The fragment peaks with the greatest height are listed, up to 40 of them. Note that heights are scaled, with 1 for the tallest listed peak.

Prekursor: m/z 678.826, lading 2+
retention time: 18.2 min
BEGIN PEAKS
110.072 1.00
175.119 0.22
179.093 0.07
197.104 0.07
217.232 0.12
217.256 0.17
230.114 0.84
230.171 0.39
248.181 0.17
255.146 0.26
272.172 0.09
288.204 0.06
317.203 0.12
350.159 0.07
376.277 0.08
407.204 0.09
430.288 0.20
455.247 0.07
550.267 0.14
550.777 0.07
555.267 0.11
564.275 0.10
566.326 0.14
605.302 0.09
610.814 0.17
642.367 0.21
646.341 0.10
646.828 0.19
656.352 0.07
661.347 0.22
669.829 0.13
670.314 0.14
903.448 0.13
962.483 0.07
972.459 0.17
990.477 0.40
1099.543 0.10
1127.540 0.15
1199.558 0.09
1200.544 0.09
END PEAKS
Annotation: 230.114 -> y(2) | 317.203 -> b(1) | 430.288 -> b(2) | 642.367 -> b(4) | 903.448 -> b(6) | 990.477 -> b(7) | 1127.540 -> b(8) | 564.275 -> b(8)^2+ | 555.267 -> b(8)-H2O^2+ | 962.483 -> a(7) | 1099.543 -> a(8) | 670.314 -> parent-NH3^2+ | 110.072 -> imm H | 230.171 -> whole tag
Top hit: [TMT6plex]-SLPDC[Carbamidomethyl]TSHPN, 0.99
Mods: a TMT 6/10/11-plex tag on the N-terminus and carbamidomethylation on C5; Elemental formula: C53[13C]4H90N15[15N]O20S; Theoretical neutral mass: 1355.6343 Da; Share of listed intensity explained: 55%; Protein match: Disks large-associated protein 4 (Dlgap4, P97839); Residues: 732-741; Protein's organism: Rattus norvegicus; Neutral mass: 1355.637 Da; Peptide ends: one end was not made by the enzyme; Order not shown by the fragments: P3-D4, C5-T6, P9-N10

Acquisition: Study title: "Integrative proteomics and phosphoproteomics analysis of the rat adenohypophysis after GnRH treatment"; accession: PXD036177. In terms of species, the sample is from Rattus norvegicus. The sample: material: adenohypophysis; multiplexed conditions: negative control and GnRH (gonadorelin) treated. The proteins had been digested by trypsin. Fragmentation: HCD; instrument: Q Exactive HF.